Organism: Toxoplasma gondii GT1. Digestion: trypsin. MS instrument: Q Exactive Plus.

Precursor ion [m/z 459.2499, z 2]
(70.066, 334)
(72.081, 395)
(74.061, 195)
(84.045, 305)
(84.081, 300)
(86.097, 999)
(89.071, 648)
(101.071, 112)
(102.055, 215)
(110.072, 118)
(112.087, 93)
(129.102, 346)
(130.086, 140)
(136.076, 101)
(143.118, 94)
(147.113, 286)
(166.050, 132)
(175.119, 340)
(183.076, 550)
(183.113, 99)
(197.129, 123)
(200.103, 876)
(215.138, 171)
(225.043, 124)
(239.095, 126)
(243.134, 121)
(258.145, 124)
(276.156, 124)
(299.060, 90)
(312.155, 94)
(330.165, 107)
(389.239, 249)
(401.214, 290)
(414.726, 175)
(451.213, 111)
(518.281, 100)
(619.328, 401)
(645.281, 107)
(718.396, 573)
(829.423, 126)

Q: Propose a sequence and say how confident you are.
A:
#1 AQVTELEK, probability 99%

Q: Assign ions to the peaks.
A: 72.081 (Imm-V), 74.061 (Imm-T), 84.045 (Imm-E-H2O), 84.081 (Imm-K-NH3), 86.097 (Imm-L/I), 101.071 (Imm-Q), 102.055 (Imm-E), 129.102 (y(1)-H2O), 130.086 (y(1)-NH3), 147.113 (y(1)), 183.076 (b(2)-NH3), 200.103 (b(2)), 215.138 (int EL-CO), 243.134 (int EL), 258.145 (y(2)-H2O), 276.156 (y(2)), 312.155 (int VTE-H2O), 330.165 (int VTE), 389.239 (y(3)), 414.726 (y(7)-H2O++), 518.281 (y(4)), 619.328 (y(5)), 718.396 (y(6)), 829.423 (y(7)-NH3)

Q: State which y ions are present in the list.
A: y1, y2, y3, y4, y5 and y6.

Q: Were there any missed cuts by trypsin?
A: It has none.

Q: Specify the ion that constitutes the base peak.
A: You are looking at Imm-L/I at m/z 86.097, which corresponds to the immonium ion of leucine or isoleucine.

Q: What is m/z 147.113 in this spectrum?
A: m/z 147.113 is identified as y(1), representing the last residue (K), charge 1+.